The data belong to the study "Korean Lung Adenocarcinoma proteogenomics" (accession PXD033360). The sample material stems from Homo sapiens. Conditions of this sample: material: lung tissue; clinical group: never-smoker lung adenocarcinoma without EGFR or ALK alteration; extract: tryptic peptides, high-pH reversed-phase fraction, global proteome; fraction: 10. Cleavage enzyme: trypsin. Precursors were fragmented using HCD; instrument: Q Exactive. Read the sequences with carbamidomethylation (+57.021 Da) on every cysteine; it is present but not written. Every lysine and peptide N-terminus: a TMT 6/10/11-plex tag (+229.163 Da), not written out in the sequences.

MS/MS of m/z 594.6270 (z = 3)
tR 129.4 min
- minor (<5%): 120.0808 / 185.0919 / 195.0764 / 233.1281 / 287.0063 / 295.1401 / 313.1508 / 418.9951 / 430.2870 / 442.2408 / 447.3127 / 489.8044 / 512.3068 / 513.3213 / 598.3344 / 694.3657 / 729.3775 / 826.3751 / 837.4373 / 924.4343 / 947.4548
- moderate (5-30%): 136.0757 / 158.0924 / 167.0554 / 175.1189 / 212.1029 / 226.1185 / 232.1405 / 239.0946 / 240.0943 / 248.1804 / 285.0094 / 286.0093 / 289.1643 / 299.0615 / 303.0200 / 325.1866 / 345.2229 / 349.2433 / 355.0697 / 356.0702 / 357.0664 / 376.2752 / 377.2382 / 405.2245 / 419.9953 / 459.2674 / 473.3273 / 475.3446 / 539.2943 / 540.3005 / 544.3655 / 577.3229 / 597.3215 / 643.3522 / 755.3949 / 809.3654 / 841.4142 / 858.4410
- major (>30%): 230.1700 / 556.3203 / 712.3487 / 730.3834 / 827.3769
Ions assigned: {"y1 +R": 175.1189, "y2 +G": 232.1405, "y3 +L": 345.2229, "y4 +N": 459.2674, "y5 +P": 556.3203, "y6 +S": 643.3522, "y7 +S": 730.3834, "y8 +Q": 858.4410, "b1 +F": 377.2382, "b2 +Y": 540.3005, "b3 +G": 597.3215, "b4 +D": 712.3487, "b5 +D": 827.3769, "b6 +P": 924.4343, "y1-NH3": 158.0924, "y4-NH3": 442.2408, "y5-NH3": 539.2943, "y8-NH3": 841.4142, "b5-H2O": 809.3654, "a1": 349.2433, "a2": 512.3068, "internal SP": 185.0919, "internal PN": 212.1029, "internal PQ": 226.1185, "internal PQS-H2O": 295.1401, "internal PQS": 313.1508, "internal PNL": 325.1866, "imm. F": 120.0808, "imm. Y": 136.0757, "intact tag": 230.1700}
Possible identities:
- FYGDDPQSSPNLGR, probability 99%
Modified residues: only the fixed ones; Formula: C75[13C]4H117N20[15N]O26; Monoisotopic mass: 1780.8583 Da; Matched intensity: 63%; Cleavages seen: 13 of 13; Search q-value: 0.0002; Taxon: Homo sapiens; Residues whose order the peaks leave open: none